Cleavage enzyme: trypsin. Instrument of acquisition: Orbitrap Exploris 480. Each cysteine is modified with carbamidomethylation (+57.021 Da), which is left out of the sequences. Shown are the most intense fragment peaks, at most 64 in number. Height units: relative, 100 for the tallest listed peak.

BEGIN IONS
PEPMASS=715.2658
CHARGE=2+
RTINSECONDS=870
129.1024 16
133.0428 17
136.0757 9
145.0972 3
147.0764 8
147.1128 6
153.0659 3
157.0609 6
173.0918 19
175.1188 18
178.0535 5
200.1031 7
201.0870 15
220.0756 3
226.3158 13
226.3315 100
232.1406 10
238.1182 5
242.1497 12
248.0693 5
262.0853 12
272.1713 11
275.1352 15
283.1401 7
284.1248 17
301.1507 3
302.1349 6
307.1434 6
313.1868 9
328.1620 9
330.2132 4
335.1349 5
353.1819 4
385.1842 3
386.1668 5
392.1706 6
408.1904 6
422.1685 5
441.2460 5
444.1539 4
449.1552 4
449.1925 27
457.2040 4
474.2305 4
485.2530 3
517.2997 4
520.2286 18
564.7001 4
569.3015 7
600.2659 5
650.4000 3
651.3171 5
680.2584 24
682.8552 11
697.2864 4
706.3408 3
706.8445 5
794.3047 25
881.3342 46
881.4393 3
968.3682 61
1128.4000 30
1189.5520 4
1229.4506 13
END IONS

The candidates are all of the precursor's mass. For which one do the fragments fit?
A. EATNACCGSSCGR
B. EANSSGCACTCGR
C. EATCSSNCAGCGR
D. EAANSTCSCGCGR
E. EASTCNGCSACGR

EATCSSNCAGCGR, option C. Per candidate, the matched b and y ions number 8 for A, 5 for B, 14 for C, 7 for D and 6 for E.

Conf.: 99%
Labelled peaks:
y(1): 175.1188
y(2): 232.1406
y(3): 392.1706
y(4): 449.1925
y(5): 520.2286
y(6): 680.2584
y(7): 794.3047
y(8): 881.3342
y(9): 968.3682
y(10): 1128.4000
y(10)^2+: 564.7001
y(11): 1229.4506
b(2): 201.0870
b(3): 302.1349
b(3)-H2O: 284.1248
b(4)-H2O: 444.1539
a(2): 173.0918
internal CS-CO: 220.0756
internal CS: 248.0693
internal TC: 262.0853
immonium C(cam): 133.0428